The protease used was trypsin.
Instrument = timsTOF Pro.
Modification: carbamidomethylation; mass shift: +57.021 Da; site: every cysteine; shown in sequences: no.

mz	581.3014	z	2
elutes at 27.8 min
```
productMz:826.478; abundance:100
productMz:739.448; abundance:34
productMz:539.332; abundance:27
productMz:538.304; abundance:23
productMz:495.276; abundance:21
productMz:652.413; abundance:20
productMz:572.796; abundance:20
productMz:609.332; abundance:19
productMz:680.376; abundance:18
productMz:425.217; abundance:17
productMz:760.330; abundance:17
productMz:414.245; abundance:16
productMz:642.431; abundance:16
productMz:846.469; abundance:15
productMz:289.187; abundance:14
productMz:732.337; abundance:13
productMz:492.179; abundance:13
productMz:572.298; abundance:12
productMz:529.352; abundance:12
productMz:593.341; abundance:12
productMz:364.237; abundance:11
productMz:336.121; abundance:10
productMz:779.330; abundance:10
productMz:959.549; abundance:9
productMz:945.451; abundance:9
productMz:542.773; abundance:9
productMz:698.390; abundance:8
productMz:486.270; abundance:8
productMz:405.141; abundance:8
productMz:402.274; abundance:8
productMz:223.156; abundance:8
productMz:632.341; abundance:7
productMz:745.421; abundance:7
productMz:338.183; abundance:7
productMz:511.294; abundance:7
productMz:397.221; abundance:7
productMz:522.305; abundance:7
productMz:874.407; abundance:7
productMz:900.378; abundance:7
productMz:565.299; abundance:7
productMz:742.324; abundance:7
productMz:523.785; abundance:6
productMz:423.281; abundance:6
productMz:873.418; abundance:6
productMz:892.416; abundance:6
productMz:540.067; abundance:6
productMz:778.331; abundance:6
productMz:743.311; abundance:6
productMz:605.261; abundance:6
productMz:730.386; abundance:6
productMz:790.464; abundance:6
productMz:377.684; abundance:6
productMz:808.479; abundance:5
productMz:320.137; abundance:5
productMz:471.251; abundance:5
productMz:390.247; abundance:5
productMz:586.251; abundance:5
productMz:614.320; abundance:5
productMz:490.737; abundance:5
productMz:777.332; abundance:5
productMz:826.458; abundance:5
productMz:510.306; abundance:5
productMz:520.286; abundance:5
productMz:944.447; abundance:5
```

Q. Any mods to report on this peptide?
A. None.

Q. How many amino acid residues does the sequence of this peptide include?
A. Number of residues: 11.

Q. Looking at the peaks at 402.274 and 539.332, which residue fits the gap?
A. The gap amounts to 137.058; the matching residue is histidine (H) at residue mass 137.059.

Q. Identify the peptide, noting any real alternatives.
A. DGYSSLHIAAK
Reliability: secure, 99%

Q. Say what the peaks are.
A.
- 289.187: y3
- 336.121: b3
- 338.183: internal-SLH
- 364.237: internal-LHI
- 402.274: y4
- 405.141: b4-18
- 425.217: internal-SSLH
- 486.270: y9-18^2
- 492.179: b5-18
- 495.276: y9^2
- 522.305: y5-17
- 523.785: y10^2
- 539.332: y5
- 572.298: precursor-18^2
- 572.796: precursor-17^2
- 605.261: b6-18
- 652.413: y6
- 732.337: a7
- 739.448: y7
- 742.324: b7-18
- 760.330: b7
- 808.479: y8-18
- 826.478: y8
- 873.418: b8
- 944.447: b9

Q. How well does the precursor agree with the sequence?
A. Calculated m/z 581.2986 implies an error of +4.9 ppm.

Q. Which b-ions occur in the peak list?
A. b3, b7, b8 and b9.

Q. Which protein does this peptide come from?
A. Ankyrin (EDS130_LOCUS17704, A0A814KWN2, Adineta ricciae), residues 515 to 525 (other genes whose proteins hold it: 22).